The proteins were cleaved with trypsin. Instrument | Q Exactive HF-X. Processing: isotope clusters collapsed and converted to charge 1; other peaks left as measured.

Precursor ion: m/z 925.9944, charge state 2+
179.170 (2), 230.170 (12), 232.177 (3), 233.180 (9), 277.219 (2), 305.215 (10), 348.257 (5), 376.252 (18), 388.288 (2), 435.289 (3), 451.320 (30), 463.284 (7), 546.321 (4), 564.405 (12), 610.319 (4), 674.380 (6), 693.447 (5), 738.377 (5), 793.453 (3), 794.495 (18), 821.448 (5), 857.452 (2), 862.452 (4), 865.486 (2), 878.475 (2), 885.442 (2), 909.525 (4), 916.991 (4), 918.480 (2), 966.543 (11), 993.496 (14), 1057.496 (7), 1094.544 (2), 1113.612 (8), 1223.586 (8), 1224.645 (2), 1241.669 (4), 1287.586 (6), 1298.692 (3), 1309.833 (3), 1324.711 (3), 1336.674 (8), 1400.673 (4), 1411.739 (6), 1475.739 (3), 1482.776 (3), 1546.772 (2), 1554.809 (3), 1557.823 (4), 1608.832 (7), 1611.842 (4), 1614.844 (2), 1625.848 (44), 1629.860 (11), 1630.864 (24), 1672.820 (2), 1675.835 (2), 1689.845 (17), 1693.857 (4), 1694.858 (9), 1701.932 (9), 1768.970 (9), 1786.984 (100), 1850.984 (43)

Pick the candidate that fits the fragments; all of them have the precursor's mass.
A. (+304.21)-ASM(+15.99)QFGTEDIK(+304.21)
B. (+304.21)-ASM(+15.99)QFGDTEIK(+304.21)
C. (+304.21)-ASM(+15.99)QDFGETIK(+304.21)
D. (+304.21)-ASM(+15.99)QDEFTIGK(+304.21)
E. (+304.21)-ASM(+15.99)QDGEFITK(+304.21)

B, which is (+304.21)-ASM(+15.99)QFGDTEIK(+304.21). Looking at matched b and y ions, we get 14 for A, 17 for B, 13 for C, 9 for D and 9 for E.

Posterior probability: 0.99
Ion assignments: 305.215 cleaved tag | 348.257 a1+ | 376.252 b1+ | 435.289 a2+ | 451.320 y1+ | 463.284 b2+ | 546.321 b3-CH4SO+ | 564.405 y2+ | 610.319 b3+ | 674.380 b4-CH4SO+ | 693.447 y3+ | 738.377 b4+ | 794.495 y4+ | 821.448 b5-CH4SO+ | 857.452 a5+ | 878.475 b6-CH4SO+ | 885.442 b5+ | 909.525 y5+ | 916.991 p-H2O++ | 966.543 y6+ | 993.496 b7-CH4SO+ | 1057.496 b7+ | 1094.544 b8-CH4SO+ | 1113.612 y7+ | 1223.586 b9-CH4SO+ | 1224.645 y8-NH3+ | 1241.669 y8+ | 1287.586 b9+ | 1324.711 y9-CH4SO+ | 1336.674 b10-CH4SO+ | 1400.673 b10+ | 1411.739 y10-CH4SO+ | 1475.739 y10+ | 1850.984 p+